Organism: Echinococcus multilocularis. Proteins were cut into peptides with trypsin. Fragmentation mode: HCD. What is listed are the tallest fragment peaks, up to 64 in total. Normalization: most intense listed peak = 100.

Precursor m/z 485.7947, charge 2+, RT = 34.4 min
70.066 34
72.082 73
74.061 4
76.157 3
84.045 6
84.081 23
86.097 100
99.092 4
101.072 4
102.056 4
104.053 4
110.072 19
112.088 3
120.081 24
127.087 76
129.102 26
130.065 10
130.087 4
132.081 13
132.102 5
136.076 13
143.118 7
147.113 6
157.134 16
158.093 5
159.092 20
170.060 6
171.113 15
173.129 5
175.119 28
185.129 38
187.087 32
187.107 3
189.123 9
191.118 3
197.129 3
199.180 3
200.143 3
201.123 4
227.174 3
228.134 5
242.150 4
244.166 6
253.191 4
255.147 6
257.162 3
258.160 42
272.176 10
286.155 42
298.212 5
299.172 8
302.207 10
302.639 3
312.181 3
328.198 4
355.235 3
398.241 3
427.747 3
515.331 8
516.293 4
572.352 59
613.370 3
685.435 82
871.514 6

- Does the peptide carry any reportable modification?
  No modification to report.

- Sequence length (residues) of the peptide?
  It has 9 residues.

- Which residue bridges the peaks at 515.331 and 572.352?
  Delta = 57.021; match: glycine (G) (residue mass 57.021).

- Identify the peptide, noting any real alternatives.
  #1 VWLGGLAVR (near certain)

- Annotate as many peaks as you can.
  72.082 [immonium V], 86.097 [immonium L/I], 112.088 [immonium R-NH3], 143.118 [internal LG-CO], 157.134 [internal LA-CO], 158.093 [y1-NH3], 159.092 [immonium W], 171.113 [internal LG], 175.119 [y1], 185.129 [internal LA], 228.134 [internal LGG], 242.150 [internal GLA], 257.162 [y2-NH3], 258.160 [a2], 286.155 [b2], 299.172 [internal GGLA], 328.198 [y3-NH3], 427.747 [y8-NH3(2+)], 515.331 [y5], 572.352 [y6], 685.435 [y7], 871.514 [y8]

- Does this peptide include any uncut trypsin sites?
  Zero.

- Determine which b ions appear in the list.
  b2.

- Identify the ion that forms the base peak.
  Ion immonium L/I is the peak at m/z 86.097: the immonium ion of leucine or isoleucine.

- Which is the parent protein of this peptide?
  Anoctamin (EmuJ_001030200, A0A068YGY7), residues 139 to 147.